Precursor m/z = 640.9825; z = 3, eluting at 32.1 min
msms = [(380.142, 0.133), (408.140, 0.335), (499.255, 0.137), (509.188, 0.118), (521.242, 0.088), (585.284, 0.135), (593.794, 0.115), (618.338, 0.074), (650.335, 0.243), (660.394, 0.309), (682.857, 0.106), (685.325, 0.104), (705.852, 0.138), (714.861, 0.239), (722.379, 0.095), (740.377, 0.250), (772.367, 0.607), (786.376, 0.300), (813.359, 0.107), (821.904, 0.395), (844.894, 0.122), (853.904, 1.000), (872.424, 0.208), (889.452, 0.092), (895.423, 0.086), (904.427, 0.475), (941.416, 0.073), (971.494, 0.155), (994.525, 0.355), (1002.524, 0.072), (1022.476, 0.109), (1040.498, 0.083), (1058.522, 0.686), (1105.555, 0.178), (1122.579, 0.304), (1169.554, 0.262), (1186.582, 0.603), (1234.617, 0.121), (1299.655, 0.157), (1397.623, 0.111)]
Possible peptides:
  LTYDEIQSK[Carbamidomethyl]TYM[Oxidation]EVK (prob. 90%)
PTMs: carbamidomethylation on K9 and oxidation on M12
Formula: C84H133N19O30S
Theoretical neutral mass: 1919.9186 Da
Mass error: +3.7 ppm
Bond coverage: 10 of 14
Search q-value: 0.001
Order not fixed by the main ion series: Y11-K15
Ion assignments: 853.904 -> y(13)^2+; 1058.522 -> y(8); 772.367 -> y(12)^2+; 1186.582 -> y(9); 904.427 -> y(14)^2+; 821.904 -> y(13)-64^2+; 994.525 -> y(8)-64; 408.140 -> internal YDE; 1122.579 -> y(9)-64; 786.376 -> y(6); 1169.554 -> y(9)-17; 740.377 -> y(12)-64^2+; 650.335 -> y(10)^2+; 714.861 -> y(11)^2+; 872.424 -> y(14)-64^2+; 1299.655 -> y(10); 971.494 -> y(7); 705.852 -> y(11)-18^2+; 585.284 -> y(9)-17^2+; 844.894 -> y(13)-18^2+; 509.188 -> internal TYDE; 593.794 -> y(9)^2+; 682.857 -> y(11)-64^2+; 685.325 -> y(5); 722.379 -> y(6)-64; 895.423 -> y(14)-18^2+; 618.338 -> y(10)-64^2+

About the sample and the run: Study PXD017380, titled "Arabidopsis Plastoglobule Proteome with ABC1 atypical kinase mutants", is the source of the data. organism=Arabidopsis thaliana. Recorded for this sample: strain: Col-0; time: 2.5 weeks growth; medium: soil, 16 hour photoperiod. Proteins were proteolysed with trypsin. Acquisition was done on Q Exactive.